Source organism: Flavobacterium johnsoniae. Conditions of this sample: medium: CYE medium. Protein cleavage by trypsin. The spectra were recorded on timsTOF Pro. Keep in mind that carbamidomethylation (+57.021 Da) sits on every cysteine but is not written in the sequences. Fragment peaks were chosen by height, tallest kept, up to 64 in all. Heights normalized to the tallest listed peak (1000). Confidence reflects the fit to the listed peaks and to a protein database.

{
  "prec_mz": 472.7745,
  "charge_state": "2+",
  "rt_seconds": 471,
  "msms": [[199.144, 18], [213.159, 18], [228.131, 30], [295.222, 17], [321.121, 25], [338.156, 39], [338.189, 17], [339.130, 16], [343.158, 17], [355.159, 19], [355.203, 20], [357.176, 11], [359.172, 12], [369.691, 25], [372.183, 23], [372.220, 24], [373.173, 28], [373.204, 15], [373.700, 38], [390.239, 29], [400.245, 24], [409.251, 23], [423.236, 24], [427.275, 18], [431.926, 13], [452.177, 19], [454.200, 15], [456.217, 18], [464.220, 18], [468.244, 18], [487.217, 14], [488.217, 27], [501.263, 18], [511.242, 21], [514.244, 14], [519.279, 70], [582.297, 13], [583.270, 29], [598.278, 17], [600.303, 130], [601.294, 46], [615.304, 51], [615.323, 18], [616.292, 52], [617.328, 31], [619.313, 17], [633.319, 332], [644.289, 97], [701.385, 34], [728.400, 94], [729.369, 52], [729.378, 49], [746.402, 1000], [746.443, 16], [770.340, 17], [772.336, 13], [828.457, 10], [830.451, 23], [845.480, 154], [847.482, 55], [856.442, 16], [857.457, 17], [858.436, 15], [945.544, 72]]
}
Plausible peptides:
  VVLNEKDK - high, 99%
Elemental formula: C41H73N11O14
Theoretical neutral mass: 943.5338 Da
Mass error: +0.6 ppm
Intensity explained: 64%
Cleavages seen: 5 of 7
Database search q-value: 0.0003
Order not fixed by the main ion series: K6-K8
Ion assignments: 199.144 is b2, 213.159 is VL internal, 355.159 is EKD-H2O internal, 357.176 is LNE internal, 372.220 is y3-H2O, 373.173 is EKD internal, 373.204 is y3-NH3, 373.700 is y6²⁺, 390.239 is y3, 409.251 is b4-NH3, 423.236 is y7²⁺, 487.217 is NEKD internal, 501.263 is y4-H2O, 519.279 is y4, 615.304 is y5-H2O, 616.292 is y5-NH3, 633.319 is y5, 728.400 is y6-H2O, 729.378 is y6-NH3, 746.402 is y6, 828.457 is y7-NH3, 845.480 is y7